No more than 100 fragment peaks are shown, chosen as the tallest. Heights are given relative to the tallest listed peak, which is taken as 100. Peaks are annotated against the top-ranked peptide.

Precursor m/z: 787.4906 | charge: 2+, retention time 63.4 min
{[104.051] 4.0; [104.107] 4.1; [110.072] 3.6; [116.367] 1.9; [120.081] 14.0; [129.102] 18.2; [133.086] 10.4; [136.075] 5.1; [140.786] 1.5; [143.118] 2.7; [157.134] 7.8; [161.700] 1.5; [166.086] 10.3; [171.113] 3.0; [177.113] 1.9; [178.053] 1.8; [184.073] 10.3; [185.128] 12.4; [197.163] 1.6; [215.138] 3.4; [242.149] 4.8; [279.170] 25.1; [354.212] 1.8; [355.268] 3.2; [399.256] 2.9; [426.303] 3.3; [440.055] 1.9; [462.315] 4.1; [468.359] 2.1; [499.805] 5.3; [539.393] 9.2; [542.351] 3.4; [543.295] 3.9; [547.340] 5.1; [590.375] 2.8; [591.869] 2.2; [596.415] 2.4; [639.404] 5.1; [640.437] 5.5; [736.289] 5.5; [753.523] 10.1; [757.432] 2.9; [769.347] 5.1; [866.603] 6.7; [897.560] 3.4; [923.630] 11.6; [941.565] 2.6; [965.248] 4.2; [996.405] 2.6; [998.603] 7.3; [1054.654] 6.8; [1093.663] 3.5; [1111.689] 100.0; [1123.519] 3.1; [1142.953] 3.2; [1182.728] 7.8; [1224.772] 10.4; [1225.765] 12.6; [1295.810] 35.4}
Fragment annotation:
y1	166.086
y2	279.170
b3	355.268
b4	426.303
b5	539.393
b6	640.437
b7	753.523
b8	866.603
b9	923.630
b9^2+	462.315
b10	1054.654
b11	1111.689
b12	1224.772
b13	1295.810
b11-H2O	1093.663
b11-H2O^2+	547.340
b13-H2O^2+	639.404
internal-LG-CO	143.118
internal-IA-CO	157.134
internal-LG	171.113
internal-IA	185.128
internal-LT	215.138
internal-GLA	242.149
internal-IALT	399.256
imm. M	104.051
imm. F	120.081
b12 isotope	1225.765
Putative peptide: KLIALTLLGMGLALF
Confidence: 99%
Mods: none; Chemical formula: C76H132N16O17S; Calculated mass: 1572.9677 Da; Mass error: -0.7 ppm; Backbone bonds with an ion: 12 of 14; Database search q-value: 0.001; Protein match: Serum paraoxonase/arylesterase 1 (PON1, P27169); Protein's organism: Homo sapiens; Precursor neutral mass: 1572.967 Da; Stretches of unproven order: K1-I3

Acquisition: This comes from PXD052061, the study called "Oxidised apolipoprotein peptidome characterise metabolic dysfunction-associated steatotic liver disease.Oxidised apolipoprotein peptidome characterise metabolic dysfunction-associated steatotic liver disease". Taxon: Homo sapiens. Sample conditions: material: serum. The peptides were not produced by a protease digestion step. The instrument used was Q Exactive.